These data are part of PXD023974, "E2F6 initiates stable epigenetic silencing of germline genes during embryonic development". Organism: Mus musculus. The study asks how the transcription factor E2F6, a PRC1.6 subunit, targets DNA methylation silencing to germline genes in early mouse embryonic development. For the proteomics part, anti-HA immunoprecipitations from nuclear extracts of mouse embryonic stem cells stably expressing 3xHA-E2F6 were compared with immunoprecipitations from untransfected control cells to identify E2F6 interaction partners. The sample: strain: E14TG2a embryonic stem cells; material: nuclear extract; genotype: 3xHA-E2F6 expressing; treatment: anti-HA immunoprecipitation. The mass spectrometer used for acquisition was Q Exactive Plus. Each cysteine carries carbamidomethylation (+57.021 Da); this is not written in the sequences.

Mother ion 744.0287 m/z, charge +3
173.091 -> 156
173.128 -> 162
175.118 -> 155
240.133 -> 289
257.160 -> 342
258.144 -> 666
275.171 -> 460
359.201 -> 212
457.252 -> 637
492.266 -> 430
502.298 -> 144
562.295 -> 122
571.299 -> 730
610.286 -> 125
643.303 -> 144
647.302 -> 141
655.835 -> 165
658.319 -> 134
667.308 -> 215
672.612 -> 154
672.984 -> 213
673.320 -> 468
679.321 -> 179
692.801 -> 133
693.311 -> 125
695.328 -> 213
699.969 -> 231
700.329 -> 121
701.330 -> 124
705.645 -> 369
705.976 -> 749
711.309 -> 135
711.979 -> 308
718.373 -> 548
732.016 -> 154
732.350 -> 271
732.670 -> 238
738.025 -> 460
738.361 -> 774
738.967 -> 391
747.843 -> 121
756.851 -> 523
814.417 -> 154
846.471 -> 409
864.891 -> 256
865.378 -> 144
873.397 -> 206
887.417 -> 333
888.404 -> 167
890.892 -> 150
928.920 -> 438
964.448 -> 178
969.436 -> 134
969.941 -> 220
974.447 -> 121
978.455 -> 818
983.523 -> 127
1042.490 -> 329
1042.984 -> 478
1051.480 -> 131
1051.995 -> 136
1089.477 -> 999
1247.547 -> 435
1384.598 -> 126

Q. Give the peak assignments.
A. {"b9": 1089.477, "b17²⁺": 978.455, "precursor-NH3³⁺": 738.361, "y10²⁺": 571.299, "y2-NH3": 258.144, "b4": 457.252, "y6": 718.373, "b13²⁺": 756.851, "b18²⁺ M+1": 1042.984, "y2": 275.171, "precursor-H2O³⁺": 738.025, "b16²⁺": 928.920, "b11": 1247.547, "y8²⁺": 492.266, "y7": 846.471, "y2-H2O": 257.160, "y15²⁺": 887.417, "b18²⁺": 1042.490, "b15²⁺": 864.891, "b17-NH3²⁺": 969.941, "b2": 173.091, "b7": 814.417, "b15²⁺ M+1": 865.378, "y4": 502.298, "b17-H2O²⁺": 969.436, "b12²⁺": 692.801, "y8": 983.523, "b12": 1384.598, "b12²⁺ M+1": 693.311, "y10-H2O²⁺": 562.295, "b8": 974.447, "b13-H2O²⁺": 747.843}

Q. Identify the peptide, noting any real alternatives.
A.
1) ATQRPPYCDGTHKSEQVQK	99%

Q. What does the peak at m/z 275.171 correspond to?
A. m/z 275.171 represents y2, namely the last 2 residues (QK), charge 1+.

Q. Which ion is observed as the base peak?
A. Peak m/z 1089.477 -> b9: the first 9 residues (ATQRPPYCD), charge 1+.